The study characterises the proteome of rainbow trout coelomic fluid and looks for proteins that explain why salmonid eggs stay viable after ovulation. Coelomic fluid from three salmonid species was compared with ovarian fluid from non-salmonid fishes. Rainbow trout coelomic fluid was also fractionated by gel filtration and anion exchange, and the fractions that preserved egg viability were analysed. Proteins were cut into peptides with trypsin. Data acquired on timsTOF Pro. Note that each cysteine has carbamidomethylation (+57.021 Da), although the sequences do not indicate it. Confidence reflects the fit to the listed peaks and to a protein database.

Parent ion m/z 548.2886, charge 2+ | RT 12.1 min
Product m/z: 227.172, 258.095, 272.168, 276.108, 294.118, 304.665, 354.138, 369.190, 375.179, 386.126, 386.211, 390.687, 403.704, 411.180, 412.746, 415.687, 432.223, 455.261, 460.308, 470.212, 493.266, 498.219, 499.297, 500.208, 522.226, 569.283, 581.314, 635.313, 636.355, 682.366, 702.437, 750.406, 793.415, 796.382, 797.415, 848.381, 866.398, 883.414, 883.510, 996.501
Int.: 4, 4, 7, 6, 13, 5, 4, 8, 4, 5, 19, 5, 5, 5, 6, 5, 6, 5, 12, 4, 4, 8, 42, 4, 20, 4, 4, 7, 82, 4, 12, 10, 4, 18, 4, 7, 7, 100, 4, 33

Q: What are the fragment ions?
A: 272.168 y2 +PR, 386.211 y3 +N, 499.297 y4 +I, 636.355 y5 +H, 796.382 y6 +C, 883.414 y7 +S, 996.501 y8 +L, 369.190 y3-17, 866.398 y7-17, 403.704 b7-18(2+), 411.180 internal CHI

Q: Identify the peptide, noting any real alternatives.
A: VLSCHINPR
Assignment confidence: confident
Other possibilities: none found

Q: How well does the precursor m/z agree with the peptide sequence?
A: The expected m/z is 548.2900, making the error -2.6 ppm.

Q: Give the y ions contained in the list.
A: y2, y3, y4, y5, y6, y7 and y8.

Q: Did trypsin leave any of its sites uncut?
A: No missed sites.